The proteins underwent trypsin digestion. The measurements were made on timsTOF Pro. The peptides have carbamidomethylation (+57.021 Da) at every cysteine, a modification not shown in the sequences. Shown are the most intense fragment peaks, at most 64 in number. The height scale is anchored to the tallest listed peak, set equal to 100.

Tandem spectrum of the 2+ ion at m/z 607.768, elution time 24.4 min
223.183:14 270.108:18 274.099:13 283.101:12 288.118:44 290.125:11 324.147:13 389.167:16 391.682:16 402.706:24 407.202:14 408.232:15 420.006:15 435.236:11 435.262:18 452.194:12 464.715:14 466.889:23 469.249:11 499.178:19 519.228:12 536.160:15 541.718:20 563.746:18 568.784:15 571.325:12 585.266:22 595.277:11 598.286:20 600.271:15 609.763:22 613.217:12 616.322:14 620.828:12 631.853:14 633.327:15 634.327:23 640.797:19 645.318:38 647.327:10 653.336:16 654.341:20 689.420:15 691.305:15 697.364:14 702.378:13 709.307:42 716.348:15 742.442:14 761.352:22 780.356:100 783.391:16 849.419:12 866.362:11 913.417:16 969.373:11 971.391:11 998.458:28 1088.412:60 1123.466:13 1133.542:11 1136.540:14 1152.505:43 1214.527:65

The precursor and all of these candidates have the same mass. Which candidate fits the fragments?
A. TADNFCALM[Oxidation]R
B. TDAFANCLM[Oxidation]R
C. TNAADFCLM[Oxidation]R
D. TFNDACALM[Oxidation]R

B: TDAFANCLM[Oxidation]R.

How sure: very high
Ion assignments: 780.356 y6, 1214.527 p, 288.118 b3, 709.307 y5, 645.318 y5-CH4SO, 998.458 y8, 270.108 b3-H2O, 716.348 y6-CH4SO, 595.277 y4, 435.236 y3